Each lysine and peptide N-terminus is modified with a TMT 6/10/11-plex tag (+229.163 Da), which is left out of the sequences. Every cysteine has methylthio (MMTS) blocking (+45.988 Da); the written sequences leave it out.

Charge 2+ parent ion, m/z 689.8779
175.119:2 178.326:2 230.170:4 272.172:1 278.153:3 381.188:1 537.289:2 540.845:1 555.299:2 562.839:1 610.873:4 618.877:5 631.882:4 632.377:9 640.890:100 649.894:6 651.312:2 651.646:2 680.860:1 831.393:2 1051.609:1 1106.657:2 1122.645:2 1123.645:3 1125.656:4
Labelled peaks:
175.119  y1
230.170  intact tag
640.890  precursor-H3PO4++
680.860  precursor-H2O++
1106.657  b6-H3PO4
Sequences that fit:
1. T(+79.97)TYKATR (prob. 30%)
2. TTYKAT(+79.97)R (prob. 10%)
3. TT(+79.97)YKATR (prob. 10%)
4. TTY(+79.97)KATR (prob. 10%)
Precursor neutral mass: 1377.741 Da

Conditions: In terms of species, the sample is from Mus musculus. Conditions of this sample: strain: C57BL/6J; material: quadriceps muscle; extract: TiO2 phosphopeptide enrichment (acetyl-lysine flow-through); sex: male; mixed groups: young, aged, aged + Corylin, pooled reference. Enzymatic digestion was performed using trypsin. MS/MS acquired on Orbitrap Fusion Lumos.